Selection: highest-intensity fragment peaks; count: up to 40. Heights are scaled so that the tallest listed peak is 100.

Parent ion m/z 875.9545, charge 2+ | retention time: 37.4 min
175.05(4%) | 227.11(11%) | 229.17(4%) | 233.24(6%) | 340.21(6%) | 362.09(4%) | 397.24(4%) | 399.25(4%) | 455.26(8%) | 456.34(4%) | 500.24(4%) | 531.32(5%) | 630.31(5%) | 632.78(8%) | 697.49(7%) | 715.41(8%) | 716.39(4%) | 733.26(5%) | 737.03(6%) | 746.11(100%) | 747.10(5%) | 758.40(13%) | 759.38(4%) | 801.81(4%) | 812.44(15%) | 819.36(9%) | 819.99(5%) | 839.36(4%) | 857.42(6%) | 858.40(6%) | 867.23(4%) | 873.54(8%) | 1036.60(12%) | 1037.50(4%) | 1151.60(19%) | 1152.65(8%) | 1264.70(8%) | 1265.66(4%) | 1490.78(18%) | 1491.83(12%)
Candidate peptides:
#1 IFPEIDYDKVEQVR	0.99
Calculated mass: 1749.8938 Da | Error: +0.4 ppm | Intensity explained: 73% | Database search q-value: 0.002 | Neutral mass: 1749.894 Da | Cleavage: one end was not made by the enzyme
Peak assignments: 175.05: y1+; 531.32: y4+; 630.31: y5+; 758.40: y6+; 873.54: y7+; 1036.60: y8+; 1151.60: y9+; 1264.70: y10+; 632.78: y10++; 1490.78: y12+; 746.11: y12++; 819.36: y13++; 715.41: b6+; 737.03: y12-H2O++; 340.21: b3-H2O+; 233.24: a2+; 716.39: b6+ iso1; 759.38: y6+ iso1; 1037.50: y8+ iso1; 1152.65: y9+ iso1; 1265.66: y10+ iso1; 1491.83: y12+ iso1

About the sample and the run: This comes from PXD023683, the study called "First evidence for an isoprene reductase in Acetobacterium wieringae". Sample details: organism: enrichment culture (Acetobacterium wieringae and Comamonas sp.); material: cells; medium: H2/bicarbonate minimal medium; treatment: no isoprene; time: 10 days. Protein cleavage by trypsin. The spectra come from Orbitrap Fusion Lumos, and fragmentation was by HCD. Low-resolution MS/MS; allow 0.5 m/z on fragment masses.